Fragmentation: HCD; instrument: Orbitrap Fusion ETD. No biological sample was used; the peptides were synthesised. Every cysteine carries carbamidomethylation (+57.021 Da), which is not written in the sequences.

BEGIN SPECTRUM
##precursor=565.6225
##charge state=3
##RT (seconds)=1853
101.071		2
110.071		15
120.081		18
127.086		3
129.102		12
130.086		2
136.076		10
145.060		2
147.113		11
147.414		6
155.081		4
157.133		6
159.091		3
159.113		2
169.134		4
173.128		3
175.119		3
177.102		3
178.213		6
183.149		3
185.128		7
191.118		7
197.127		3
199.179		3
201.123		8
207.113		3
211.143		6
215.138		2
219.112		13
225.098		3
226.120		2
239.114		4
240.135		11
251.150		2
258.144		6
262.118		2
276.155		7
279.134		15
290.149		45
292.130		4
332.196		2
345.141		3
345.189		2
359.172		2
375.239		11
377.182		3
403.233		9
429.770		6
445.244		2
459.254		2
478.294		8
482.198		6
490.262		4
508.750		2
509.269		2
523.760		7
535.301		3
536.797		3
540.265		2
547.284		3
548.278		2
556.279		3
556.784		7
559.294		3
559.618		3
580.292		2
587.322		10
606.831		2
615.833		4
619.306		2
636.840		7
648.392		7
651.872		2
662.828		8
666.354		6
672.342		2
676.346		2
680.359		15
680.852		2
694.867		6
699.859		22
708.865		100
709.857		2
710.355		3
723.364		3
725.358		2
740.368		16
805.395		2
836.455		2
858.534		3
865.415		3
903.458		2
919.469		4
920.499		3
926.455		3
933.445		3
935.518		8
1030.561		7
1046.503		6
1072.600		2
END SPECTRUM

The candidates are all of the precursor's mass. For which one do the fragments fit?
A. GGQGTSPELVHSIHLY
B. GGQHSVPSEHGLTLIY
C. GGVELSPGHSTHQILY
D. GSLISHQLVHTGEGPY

Best fit: D
For the b and y ions, the match counts are 1 for A, 1 for B, 1 for C and 14 for D.

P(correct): 99%
Identified fragments: 101.07 Imm-Q, 110.07 Imm-H, 136.08 Imm-Y, 145.06 b2, 240.14 b3-H2O, 258.14 b3, 279.13 y2, 345.14 int TGEG, 459.25 b9-H2O^2, 536.80 b10^2, 559.62 p-H2O^3, 587.32 b11^2, 606.83 b12-H2O^2, 615.83 b12^2, 619.31 y11^2, 662.83 y12^2, 680.36 b13^2, 680.85 b13^2+i, 699.86 b14-H2O^2, 708.87 b14^2, 710.36 y13-H2O^2, 723.36 b7, 836.46 b8, 935.52 b9, 1072.60 b10